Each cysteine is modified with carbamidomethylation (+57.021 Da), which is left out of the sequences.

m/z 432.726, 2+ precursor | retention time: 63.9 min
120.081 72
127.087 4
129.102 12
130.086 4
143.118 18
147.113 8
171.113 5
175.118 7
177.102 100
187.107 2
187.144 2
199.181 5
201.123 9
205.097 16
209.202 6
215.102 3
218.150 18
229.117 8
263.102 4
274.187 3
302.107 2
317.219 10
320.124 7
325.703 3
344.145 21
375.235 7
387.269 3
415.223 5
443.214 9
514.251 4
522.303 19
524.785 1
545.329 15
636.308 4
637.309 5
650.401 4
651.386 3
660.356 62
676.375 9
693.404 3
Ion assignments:
ion	m/z
y1	147.113
y2	218.150
y3	317.219
y5	545.329
y6	660.356
b2	205.097
b3	320.124
y1-H2O	129.102
y1-NH3	130.086
y2-NH3	201.123
a2	177.102
internal VA-CO	143.118
internal VA	171.113
internal DV-CO	187.107
internal DV	215.102
internal DI	229.117
internal FD	263.102
internal DID	344.145
internal DIDV	443.214
imm F	120.081
Candidates, best first:
#1 GFDIDVAK, probability 99%
Calculated monoisotopic mass: 863.4389 Da; Bonds covered: 5 of 7; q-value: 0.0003; Protein: Glutamine ABC transporter substrate-binding protein (BSQ49_01040, A0A3S6QLW9); Position in protein: 64-71; Species: Liquorilactobacillus hordei; Order not shown by the fragments: G1-F2, I4-D5

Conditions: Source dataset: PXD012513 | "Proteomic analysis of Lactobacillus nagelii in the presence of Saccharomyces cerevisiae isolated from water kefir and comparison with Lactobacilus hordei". Sample conditions: organism: Liquorilactobacillus hordei; strain: TMW 1.1822; material: whole culture cells; treatment: none (single culture); time: 10 hour; medium: water kefir medium. Proteins were cut into peptides with trypsin. The fragmentation method was HCD, and the measurements were made on Q Exactive HF.